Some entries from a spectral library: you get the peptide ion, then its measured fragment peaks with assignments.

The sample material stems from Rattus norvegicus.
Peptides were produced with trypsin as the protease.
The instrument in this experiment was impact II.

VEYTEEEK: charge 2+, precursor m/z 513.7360
195.079 (7)
195.117 (5)
201.123 (52) <a2>
203.103 (5) <internal TE-CO>
206.099 (5)
224.176 (5)
229.117 (29) <b2>
230.132 (6)
231.096 (23) <internal TE>
231.123 (4)
241.087 (11)
247.105 (11)
258.147 (12) <y2-H2O>
259.094 (6) <internal EE>
265.121 (11) <internal YT>
276.111 (10)
276.161 (12) <y2>
278.154 (6)
293.117 (7) <internal EY>
317.176 (15)
336.280 (6)
341.109 (4)
344.105 (4)
353.119 (4)
360.142 (27) <internal TEE>
360.177 (9)
376.154 (17)
387.190 (19) <y3-H2O>
392.181 (5) <b3>
393.715 (5)
394.157 (19)
405.195 (24) <y3>
413.113 (4)
419.175 (4)
433.206 (6)
448.221 (6)
460.281 (5)
467.197 (5)
474.243 (4)
477.203 (8)
490.187 (7)
492.774 (6)
498.423 (5)
516.234 (12) <y4-H2O>
534.242 (26) <y4>
538.270 (5)
577.235 (7)
618.220 (9)
627.255 (5)
635.291 (77) <y5>
636.324 (9)
638.309 (10)
652.251 (8)
728.273 (7)
736.301 (5)
797.830 (5)
798.355 (100) <y6>
807.401 (5)
808.372 (4)
840.235 (4)
870.897 (5)
881.622 (5)
909.375 (18) <y7-H2O>
927.407 (52) <y7>
Reliability: near certain, 99%

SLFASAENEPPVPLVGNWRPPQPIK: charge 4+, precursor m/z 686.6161
173.128 (5) <a2>
183.149 (1) <internal PL-CO>
201.123 (4) <b2>
211.142 (2) <internal PL>
226.081 (2) <internal EN-H2O>
244.093 (3) <internal EN>
266.186 (2)
294.180 (5) <internal PPV>
306.144 (2) <internal FAS>
310.212 (1) <internal VPL>
348.190 (6) <b3>
357.248 (3) <y3>
359.165 (2)
373.134 (2) <internal ENE>
402.162 (1) <internal SAEN>
419.228 (3) <b4>
444.168 (2) <internal AENE>
488.249 (2) <b5-H2O>
506.225 (2)
506.258 (3) <b5>
514.176 (1)
531.203 (4)
559.288 (2) <b6-H2O>
577.298 (2) <b6>
585.215 (1)
602.242 (4)
620.263 (2)
628.256 (1)
679.410 (3) <y6>
688.336 (2) <b7-H2O>
706.339 (5) <b7>
732.278 (1)
749.309 (7)
800.961 (2) <y14^2>
801.474 (2)
820.381 (5) <b8>
823.456 (1)
835.514 (1) <y7>
846.364 (2)
913.383 (1)
931.401 (5)
949.423 (23) <b9>
1019.566 (3) <y18^2>
1046.479 (5) <b10>
1145.614 (4)
1192.656 (7) <y10>
1291.724 (6) <y11>
1404.804 (4) <y12>
1438.799 (3)
1484.839 (2) <y13-NH3>
1501.859 (86) <y13>
1504.876 (2)
1527.789 (1)
1648.922 (2)
1697.983 (24) <y15>
1795.030 (100) <y16>
1924.069 (1) <y17>
2038.119 (2) <y18>
2167.188 (1)
2252.284 (26)
2258.302 (1)
2543.315 (1) <y23>
2546.467 (10)
2693.549 (15)
Reliability: near certain, 99%

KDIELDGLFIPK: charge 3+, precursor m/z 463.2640
195.113 (19)
198.173 (43)
199.106 (44)
208.075 (25)
212.141 (21)
215.128 (25)
224.985 (15)
244.129 (72) <b2>
244.165 (100) <y2>
273.163 (34)
286.134 (27)
287.233 (23)
298.119 (18)
299.060 (21)
306.089 (23)
329.225 (24) <a3>
330.163 (33)
337.150 (19)
355.204 (20)
357.217 (19) <b3>
357.252 (97) <y3>
357.376 (17)
357.962 (28)
358.145 (48)
358.175 (16)
359.250 (31)
362.948 (16)
407.263 (22)
408.132 (22)
415.182 (22) <internal ELDG>
421.247 (16)
429.025 (25)
433.201 (54)
435.216 (17)
437.277 (19)
442.308 (27)
443.265 (18) <y8-NH3^2>
450.231 (15)
458.262 (37) <a4>
468.252 (15) <b4-H2O>
480.231 (19)
486.261 (25) <b4>
487.228 (19)
487.248 (15)
504.326 (94) <y4>
518.310 (19)
521.204 (25)
534.273 (17)
578.319 (22)
599.337 (18) <b5>
603.040 (32)
618.314 (19)
641.119 (40)
643.375 (29)
644.266 (15)
700.459 (40)
735.351 (27)
768.246 (17)
771.393 (46) <b7>
775.898 (16)
789.451 (33) <y7>
863.459 (17)
884.448 (19)
897.483 (16)
Reliability: near certain, 99%